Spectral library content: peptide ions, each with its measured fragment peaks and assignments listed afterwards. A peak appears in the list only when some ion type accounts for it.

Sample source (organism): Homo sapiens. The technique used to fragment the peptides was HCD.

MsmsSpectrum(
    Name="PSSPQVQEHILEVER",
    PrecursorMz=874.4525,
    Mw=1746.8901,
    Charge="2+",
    peakList={167.082: (5, "b2-H2O"), 175.119: (4, "y1"), 226.118: (8, "internal-PQ"), 254.114: (5, "b3-H2O"), 304.162: (5, "y2"), 325.187: (6, "internal-PQV"), 403.229: (9, "y3"), 497.237: (6, "b5"), 532.272: (9, "y4"), 568.307: (6, "a6"), 596.310: (6, "b6"), 626.340: (8, "y10++"), 645.356: (17, "y5"), 681.854: (6, "y11-NH3++"), 738.892: (100, "y12++"), 758.437: (16, "y6"), 773.396: (13, "y13-H2O++"), 782.407: (40, "y13++"), 825.924: (15, "y14++"), 865.438: (8, "prec-H2O++"), 895.497: (10, "y7"), 1024.548: (19, "y8"), 1152.599: (50, "y9"), 1251.657: (18, "y10")}
)
Reliability: almost certain

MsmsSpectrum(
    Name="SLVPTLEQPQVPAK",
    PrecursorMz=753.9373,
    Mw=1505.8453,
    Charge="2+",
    peakList={129.104: (12, "y1-H2O"), 147.114: (12, "y1"), 169.135: (7, "internal-VP-CO"), 171.114: (10, "internal-PT-CO"), 173.130: (34, "a2"), 181.099: (9, "internal-PT-H2O"), 197.130: (7, "internal-VP"), 199.110: (16, "internal-PT"), 201.125: (83, "b2"), 300.194: (16, "b3"), 315.205: (67, "y3"), 325.189: (8, "internal-PQV"), 441.238: (12, "internal-PTLE"), 569.300: (17, "internal-PTLEQ"), 595.340: (7, "y11-H2O++"), 604.343: (100, "y11++"), 639.389: (36, "y6"), 653.876: (12, "y12++"), 750.427: (11, "y7-NH3"), 767.448: (9, "y7"), 896.493: (23, "y8"), 1009.576: (22, "y9"), 1110.635: (11, "y10"), 1207.677: (64, "y11")}
)
Reliability: almost certain

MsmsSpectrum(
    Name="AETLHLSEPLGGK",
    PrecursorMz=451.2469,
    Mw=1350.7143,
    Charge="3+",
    peakList={110.072: (21, "imm. H"), 129.103: (14, "y1-H2O"), 130.087: (5, "y1-NH3"), 147.113: (8, "y1"), 173.093: (100, "a2"), 173.129: (11, "internal-LS-CO"), 201.088: (65, "b2"), 201.124: (6, "internal-LS"), 204.135: (9, "y2"), 223.156: (8, "internal-LH-CO"), 236.150: (5, "y5++"), 251.151: (25, "internal-LH"), 261.157: (32, "y3"), 334.188: (8, "internal-TLH-H2O"), 352.199: (43, "internal-TLH"), 374.241: (12, "y4"), 465.283: (14, "internal-TLHL"), 469.261: (21, "y9++"), 471.294: (81, "y5"), 576.325: (28, "y11++"), 582.327: (8, "y6-H2O"), 600.337: (9, "y6"), 631.844: (6, "y12-H2O++"), 640.848: (5, "y12++"), 687.370: (69, "y7"), 800.453: (51, "y8"), 937.513: (12, "y9")}
)
Reliability: almost certain

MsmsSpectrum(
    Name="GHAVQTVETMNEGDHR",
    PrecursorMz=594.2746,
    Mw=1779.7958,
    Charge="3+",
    peakList={167.094: (15, "a2"), 175.119: (19, "y1"), 195.089: (83, "b2"), 248.115: (8, "b3-H2O"), 266.126: (37, "b3"), 312.179: (100, "y2"), 365.195: (13, "b4"), 484.228: (34, "y4"), 493.253: (12, "b5"), 576.290: (19, "b6-H2O"), 613.271: (22, "y5"), 675.358: (9, "b7-H2O"), 693.368: (20, "b7"), 727.314: (59, "y6"), 758.349: (7, "y13++"), 793.868: (11, "y14++"), 822.413: (20, "b8"), 858.357: (18, "y7"), 905.445: (11, "b9-H2O"), 923.462: (15, "b9"), 959.403: (29, "y8"), 1088.443: (24, "y9")}
)
Reliability: almost certain

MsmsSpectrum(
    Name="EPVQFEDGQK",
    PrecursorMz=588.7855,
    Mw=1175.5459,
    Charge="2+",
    peakList={129.103: (12, "y1-H2O"), 147.114: (12, "y1"), 200.141: (12, "internal-VQ-CO"), 209.093: (38, "b2-H2O"), 228.136: (26, "internal-VQ"), 325.189: (32, "internal-PVQ"), 332.194: (32, "y3"), 417.196: (13, "y7-H2O++"), 436.218: (14, "b4-H2O"), 447.222: (32, "y4"), 576.266: (57, "y5"), 583.290: (11, "b5-H2O"), 723.333: (100, "y6"), 834.363: (54, "y7-NH3"), 851.398: (38, "y7"), 950.458: (25, "y8")}
)
Reliability: almost certain

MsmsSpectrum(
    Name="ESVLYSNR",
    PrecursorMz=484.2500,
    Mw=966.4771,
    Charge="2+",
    peakList={136.077: (9, "imm. Y"), 159.115: (6, "internal-SV-CO"), 175.121: (13, "y1"), 185.167: (6, "internal-VL-CO"), 187.110: (3, "internal-SV"), 189.089: (6, "a2"), 199.074: (16, "b2-H2O"), 213.163: (3, "internal-VL"), 217.084: (8, "b2"), 272.138: (5, "y2-NH3"), 289.165: (7, "y2"), 298.143: (16, "b3-H2O"), 316.153: (8, "b3"), 326.678: (3, "y5++"), 359.170: (6, "y3-NH3"), 376.198: (53, "y3"), 411.228: (6, "b4-H2O"), 522.240: (6, "y4-NH3"), 539.264: (100, "y4"), 652.349: (66, "y5"), 751.421: (15, "y6"), 838.448: (4, "y7")}
)
Reliability: almost certain